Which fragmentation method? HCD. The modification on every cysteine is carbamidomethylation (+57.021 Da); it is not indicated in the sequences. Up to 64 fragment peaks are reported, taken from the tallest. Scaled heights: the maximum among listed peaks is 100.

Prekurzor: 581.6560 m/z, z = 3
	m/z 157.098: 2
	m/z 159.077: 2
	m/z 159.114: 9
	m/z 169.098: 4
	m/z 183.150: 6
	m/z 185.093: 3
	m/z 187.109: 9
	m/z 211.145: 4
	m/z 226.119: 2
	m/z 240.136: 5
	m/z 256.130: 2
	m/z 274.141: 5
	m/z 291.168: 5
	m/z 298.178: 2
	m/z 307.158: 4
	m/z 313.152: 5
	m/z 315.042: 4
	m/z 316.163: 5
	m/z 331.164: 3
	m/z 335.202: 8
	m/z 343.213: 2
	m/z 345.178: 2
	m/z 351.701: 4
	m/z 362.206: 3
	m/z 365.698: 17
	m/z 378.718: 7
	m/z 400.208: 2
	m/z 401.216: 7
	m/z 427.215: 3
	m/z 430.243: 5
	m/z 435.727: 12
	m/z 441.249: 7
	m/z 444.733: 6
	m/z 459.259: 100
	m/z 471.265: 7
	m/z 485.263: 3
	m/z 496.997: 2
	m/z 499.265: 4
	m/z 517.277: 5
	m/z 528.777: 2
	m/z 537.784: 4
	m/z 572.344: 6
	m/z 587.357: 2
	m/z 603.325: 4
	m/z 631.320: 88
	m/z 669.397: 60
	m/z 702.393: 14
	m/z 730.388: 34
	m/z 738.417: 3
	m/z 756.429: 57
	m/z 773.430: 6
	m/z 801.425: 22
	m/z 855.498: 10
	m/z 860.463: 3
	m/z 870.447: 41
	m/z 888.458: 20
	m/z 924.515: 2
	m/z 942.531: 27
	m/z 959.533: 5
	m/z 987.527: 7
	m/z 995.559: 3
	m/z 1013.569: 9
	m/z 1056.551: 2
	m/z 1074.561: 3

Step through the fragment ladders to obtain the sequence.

The precursor ion (m/z 581.6560, charge 3+) has a neutral mass of 1741.946 Da.

The y-ion series, read from the C-terminus, with a start of 19.018 (water plus a proton):
y? 291.168: +272.150 = an unresolved gap
y? 362.206: +71.038 = A
y? 459.259: +97.053 = P
y? 572.344: +113.085 = L/I
y? 669.397: +97.053 = P
y? 756.429: +87.032 = S
y? 855.498: +99.069 = V
y? 942.531: +87.033 = S
y? 1013.569: +71.038 = A
From the final y ion to the whole peptide (MH+): 729.38 = an unresolved gap

b ladder, starting at 1.007 for a proton, read from the N-terminus:
b? 343.213: +342.206 = an unresolved gap
b? 430.243: +87.030 = S
b? 517.277: +87.034 = S
b? 631.320: +114.043 = N
b? 730.388: +99.068 = V
b? 801.425: +71.037 = A
b? 888.458: +87.033 = S
b? 987.527: +99.069 = V
b? 1074.561: +87.034 = S

The steps fix {342.206}SSNVASVSPLPA{272.150}, where a mass stands for residues that they leave open. Each L may be isoleucine.

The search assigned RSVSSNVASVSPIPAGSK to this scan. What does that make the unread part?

RSV weighs 342.202, for the gap of 342.206.
GSK weighs 272.148, for the gap of 272.150.
Peptide mass: 1741.932 Da (calculated).

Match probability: 0.99
Annotation: 157.098 [internal SP-CO], 159.077 [internal AS], 159.114 [internal SV-CO], 169.098 [internal PA], 183.150 [internal PI-CO], 185.093 [internal SP], 187.109 [internal SV], 211.145 [internal PI], 226.119 [internal PAG], 274.141 [y3-NH3], 291.168 [y3], 298.178 [internal SPI], 307.158 [b6-H2O^2+], 313.152 [internal PAGS], 316.163 [b6^2+], 335.202 [y7^2+], 343.213 [b3], 345.178 [y4-NH3], 362.206 [y4], 365.698 [b7^2+], 378.718 [y8^2+], 401.216 [b8^2+], 430.243 [b4], 435.727 [b9-H2O^2+], 441.249 [y5-H2O], 444.733 [b9^2+], 459.259 [y5], 485.263 [b10-H2O^2+], 499.265 [b5-H2O], 517.277 [b5], 528.777 [b11-H2O^2+], 537.784 [b11^2+], 572.344 [y6], 603.325 [a6], 631.320 [b6], 669.397 [y7], 702.393 [a7], 730.388 [b7], 738.417 [y8-H2O], 756.429 [y8], 773.430 [a8], 801.425 [b8], 855.498 [y9], 860.463 [a9], 870.447 [b9-H2O], 888.458 [b9], 924.515 [y10-H2O], 942.531 [y10], 959.533 [a10], 987.527 [b10], 995.559 [y11-H2O], 1013.569 [y11], 1056.551 [b11-H2O], 1074.561 [b11]